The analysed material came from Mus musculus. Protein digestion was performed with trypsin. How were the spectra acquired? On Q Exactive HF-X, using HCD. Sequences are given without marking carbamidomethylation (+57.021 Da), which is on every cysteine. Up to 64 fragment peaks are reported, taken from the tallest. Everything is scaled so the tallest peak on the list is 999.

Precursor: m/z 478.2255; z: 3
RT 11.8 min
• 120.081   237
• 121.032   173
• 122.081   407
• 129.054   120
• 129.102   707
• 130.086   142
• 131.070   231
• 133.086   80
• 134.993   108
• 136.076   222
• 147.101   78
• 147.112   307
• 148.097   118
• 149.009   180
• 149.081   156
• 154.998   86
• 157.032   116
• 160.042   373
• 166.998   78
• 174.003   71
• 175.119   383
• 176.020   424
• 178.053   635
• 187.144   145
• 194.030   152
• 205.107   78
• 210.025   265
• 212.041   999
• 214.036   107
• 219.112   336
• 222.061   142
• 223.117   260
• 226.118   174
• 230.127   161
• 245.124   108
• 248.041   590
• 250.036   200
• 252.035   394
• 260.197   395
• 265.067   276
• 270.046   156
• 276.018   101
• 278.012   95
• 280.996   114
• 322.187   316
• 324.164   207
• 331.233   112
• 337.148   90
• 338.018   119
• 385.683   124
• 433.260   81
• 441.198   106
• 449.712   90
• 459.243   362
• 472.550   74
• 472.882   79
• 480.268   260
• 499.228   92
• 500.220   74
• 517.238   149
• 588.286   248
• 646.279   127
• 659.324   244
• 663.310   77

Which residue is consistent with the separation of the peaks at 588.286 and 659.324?
Observed 71.038, residue mass 71.037, matched to alanine (A).

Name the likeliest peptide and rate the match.
[Gln->pyro-Glu]-QNKYEQAEHFR
Probability: 99%

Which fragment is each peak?
175.119 (y1), 459.243 (y3), 322.187 (y2), 588.286 (y4), 659.324 (y5), 120.081 (F immonium), 136.076 (Y immonium), 230.127 (y3 2+), 517.238 (b4), 646.279 (b5), 385.683 (y6-NH3 2+), 499.228 (b4-H2O), 337.148 (b3-NH3), 449.712 (y7-H2O 2+), 472.882 (p-NH3 3+ 13C), 472.550 (p-NH3 3+)